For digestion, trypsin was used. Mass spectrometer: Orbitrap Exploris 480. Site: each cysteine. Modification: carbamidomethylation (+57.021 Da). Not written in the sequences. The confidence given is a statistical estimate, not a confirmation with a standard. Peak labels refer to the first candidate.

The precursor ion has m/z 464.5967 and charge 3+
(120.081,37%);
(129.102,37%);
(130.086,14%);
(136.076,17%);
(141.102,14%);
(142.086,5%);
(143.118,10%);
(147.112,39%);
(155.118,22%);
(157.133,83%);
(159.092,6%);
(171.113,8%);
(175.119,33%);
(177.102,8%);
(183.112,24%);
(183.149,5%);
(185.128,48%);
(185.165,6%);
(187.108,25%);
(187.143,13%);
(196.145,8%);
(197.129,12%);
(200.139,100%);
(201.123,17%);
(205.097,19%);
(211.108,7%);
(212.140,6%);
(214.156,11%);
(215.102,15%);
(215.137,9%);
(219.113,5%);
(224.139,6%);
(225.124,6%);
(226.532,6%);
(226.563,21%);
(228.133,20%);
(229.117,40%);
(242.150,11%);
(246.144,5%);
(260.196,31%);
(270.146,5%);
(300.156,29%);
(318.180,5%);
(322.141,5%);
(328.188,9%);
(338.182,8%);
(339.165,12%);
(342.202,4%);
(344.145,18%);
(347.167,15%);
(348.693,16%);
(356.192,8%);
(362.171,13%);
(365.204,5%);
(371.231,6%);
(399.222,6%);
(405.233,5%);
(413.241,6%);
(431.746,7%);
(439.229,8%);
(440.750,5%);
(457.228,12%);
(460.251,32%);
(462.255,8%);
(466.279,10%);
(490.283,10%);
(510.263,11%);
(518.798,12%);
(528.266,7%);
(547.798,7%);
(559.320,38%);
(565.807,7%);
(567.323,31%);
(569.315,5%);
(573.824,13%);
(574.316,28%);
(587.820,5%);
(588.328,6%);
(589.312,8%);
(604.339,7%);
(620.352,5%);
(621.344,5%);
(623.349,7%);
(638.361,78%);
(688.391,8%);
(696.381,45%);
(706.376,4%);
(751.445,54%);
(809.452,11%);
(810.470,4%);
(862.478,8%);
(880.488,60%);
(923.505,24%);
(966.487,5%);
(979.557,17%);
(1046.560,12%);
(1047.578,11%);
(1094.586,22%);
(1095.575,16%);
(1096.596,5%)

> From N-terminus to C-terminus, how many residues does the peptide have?
Length: 12 residues.

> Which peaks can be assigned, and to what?
175.12: y1+ | 200.14: a2+ | 211.11: b2-NH3+ | 228.13: b2+ | 338.18: b3-H2O+ | 339.17: b3-NH3+ | 347.17: y3+ | 348.69: y6++ | 356.19: b3+ | 405.23: y7++ | 460.25: y4+ | 462.26: y8++ | 518.80: y9++ | 559.32: y5+ | 573.82: y10-H2O++ | 574.32: y10-NH3++ | 696.38: y6+ | 923.51: y8+

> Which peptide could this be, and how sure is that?
1. NIQLNIHVIGDR: 99%

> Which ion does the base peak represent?
The ion a2+ accounts for m/z 200.139: the first 2 residues (NI), charge 1+, minus CO.

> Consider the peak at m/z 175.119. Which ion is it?
m/z 175.119, ion y1+, the last residue (R), charge 1+.